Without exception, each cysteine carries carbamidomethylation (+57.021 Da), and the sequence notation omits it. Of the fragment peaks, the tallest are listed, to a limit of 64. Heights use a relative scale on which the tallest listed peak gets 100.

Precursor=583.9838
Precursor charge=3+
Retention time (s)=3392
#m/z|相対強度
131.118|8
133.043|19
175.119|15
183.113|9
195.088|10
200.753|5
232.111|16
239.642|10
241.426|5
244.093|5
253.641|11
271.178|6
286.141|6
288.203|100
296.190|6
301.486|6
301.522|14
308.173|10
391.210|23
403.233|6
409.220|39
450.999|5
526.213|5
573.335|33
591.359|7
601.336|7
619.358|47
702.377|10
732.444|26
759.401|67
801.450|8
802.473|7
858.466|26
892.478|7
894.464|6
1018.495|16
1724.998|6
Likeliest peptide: HGLTPILCVGEGLDIR
Confidence: near certain
Mass error: +3.0 ppm | Explained intensity: 80% | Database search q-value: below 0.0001 | Precursor neutral mass: 1748.930 Da | Order not shown by the fragments: H1-G2, G12-L13
Annotated peaks: 288.20 is y2, 759.40 is y7, 619.36 is b6, 409.22 is b4, 573.34 is y5, 858.47 is y8, 732.44 is b7, 391.21 is b4-H2O, 133.04 is imm(C(cam)), 1018.50 is y9, 175.12 is y1, 253.64 is b5^2, 308.17 is b3, 702.38 is y6, 195.09 is b2, 892.48 is b8, 591.36 is a6, 271.18 is y2-NH3, 403.23 is y3, 286.14 is int. VGE, 244.09 is int. GEG

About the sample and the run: Species sampled: Streptomyces peucetius subsp. caesius. Protease used: trypsin. Data were collected with HCD fragmentation on Q Exactive HF.